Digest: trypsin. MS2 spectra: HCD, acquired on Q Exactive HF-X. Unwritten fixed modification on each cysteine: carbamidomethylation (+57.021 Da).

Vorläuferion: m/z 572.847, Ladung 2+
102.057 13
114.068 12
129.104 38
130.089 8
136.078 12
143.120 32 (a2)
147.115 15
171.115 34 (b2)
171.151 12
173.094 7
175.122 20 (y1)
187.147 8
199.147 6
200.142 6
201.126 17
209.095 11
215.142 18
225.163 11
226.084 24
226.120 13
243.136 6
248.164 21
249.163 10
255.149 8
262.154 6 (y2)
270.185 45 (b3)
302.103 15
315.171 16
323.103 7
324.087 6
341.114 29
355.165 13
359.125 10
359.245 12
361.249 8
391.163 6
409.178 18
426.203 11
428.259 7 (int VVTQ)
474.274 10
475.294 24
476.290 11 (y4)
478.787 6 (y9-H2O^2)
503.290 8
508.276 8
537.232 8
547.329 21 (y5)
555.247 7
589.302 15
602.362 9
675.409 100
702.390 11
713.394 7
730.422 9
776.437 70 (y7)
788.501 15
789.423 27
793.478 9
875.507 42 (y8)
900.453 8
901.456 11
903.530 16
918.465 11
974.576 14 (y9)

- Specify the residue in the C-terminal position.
  Arginine (R)

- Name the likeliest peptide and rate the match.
  GIVVTQATISR
Reliability: 99%

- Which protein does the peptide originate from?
  Arginine repressor (argR, A0A2R8A272, Carnobacterium divergens), residues 33 to 43.

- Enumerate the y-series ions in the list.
  y1, y2, y4, y5, y7, y8 and y9.

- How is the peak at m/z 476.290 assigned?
  m/z 476.290 is assigned as y4, that is, the last 4 residues (TISR), charge 1+.

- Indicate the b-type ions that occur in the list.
  b2 and b3.